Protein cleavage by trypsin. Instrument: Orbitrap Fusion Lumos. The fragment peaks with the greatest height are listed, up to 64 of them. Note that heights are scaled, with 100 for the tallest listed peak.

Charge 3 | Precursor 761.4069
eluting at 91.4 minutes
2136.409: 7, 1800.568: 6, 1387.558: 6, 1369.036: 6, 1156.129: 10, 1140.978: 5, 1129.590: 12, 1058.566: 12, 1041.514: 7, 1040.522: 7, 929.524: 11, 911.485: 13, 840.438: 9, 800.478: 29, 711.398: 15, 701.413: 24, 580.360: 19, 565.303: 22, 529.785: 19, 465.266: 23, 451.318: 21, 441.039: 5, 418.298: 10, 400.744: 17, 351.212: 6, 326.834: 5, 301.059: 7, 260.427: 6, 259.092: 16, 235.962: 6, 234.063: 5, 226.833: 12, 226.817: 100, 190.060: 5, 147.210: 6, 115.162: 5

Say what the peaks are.
451.318 = y1+ +K[+304.2071], 580.360 = y2+ +E, 711.398 = y3+ +M, 840.438 = y4+ +E, 911.485 = y5+ +A, 1040.522 = y6+ +E, 418.298 = b1+ +[+304.2071]-L, 701.413 = b4+ +PDA, 800.478 = b5+ +V, 929.524 = b6+ +E, 1058.566 = b7+ +E

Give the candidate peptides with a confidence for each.
[+304.2071]-LPDAVEEAIEAEMEK[+304.2071] (0.99)

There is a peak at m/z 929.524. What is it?
The ion observed at m/z 929.524 is b6+. It represents the first 6 residues (LPDAVE), charge 1+.

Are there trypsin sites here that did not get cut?
Zero.

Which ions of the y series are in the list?
y1, y2, y3, y4, y5 and y6.